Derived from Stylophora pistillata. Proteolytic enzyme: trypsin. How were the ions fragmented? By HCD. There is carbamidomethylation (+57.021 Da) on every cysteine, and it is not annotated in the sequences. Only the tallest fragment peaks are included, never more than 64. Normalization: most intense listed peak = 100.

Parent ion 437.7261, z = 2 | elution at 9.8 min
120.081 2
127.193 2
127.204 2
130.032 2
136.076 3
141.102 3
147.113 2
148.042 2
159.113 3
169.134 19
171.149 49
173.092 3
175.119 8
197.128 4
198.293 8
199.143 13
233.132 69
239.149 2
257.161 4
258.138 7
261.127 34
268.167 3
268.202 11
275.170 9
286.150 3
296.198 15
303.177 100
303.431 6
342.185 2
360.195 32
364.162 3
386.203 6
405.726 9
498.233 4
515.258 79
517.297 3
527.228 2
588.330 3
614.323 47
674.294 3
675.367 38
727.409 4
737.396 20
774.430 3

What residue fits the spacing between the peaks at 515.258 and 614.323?
Gap: 99.065 | Match: valine (V) | Residue mass: 99.068

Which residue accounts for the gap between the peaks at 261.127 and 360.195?
A gap of 99.068 fits valine (V), residue mass 99.068.

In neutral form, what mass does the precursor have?
Applying (m/z − 1.00728) × 2 yields 873.438 Da.

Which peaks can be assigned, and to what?
175.119 y1
303.177 y2
515.258 y4
614.323 y5
727.409 y6
261.127 b2
360.195 b3
286.150 y2-NH3
498.233 y4-NH3
197.128 b2-CH4SO
296.198 b3-CH4SO
342.185 b3-H2O
233.132 a2
405.726 precursor-CH4SO^2+

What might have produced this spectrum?
M(+15.99)IVPDQR (confidence 99%)
Looks chimeric with: VVSALEQK (2+, m/z 437.26): y1 147.113, b2 199.143, y2 275.170, y4 517.297, y5 588.330, y6 675.367, y7 774.430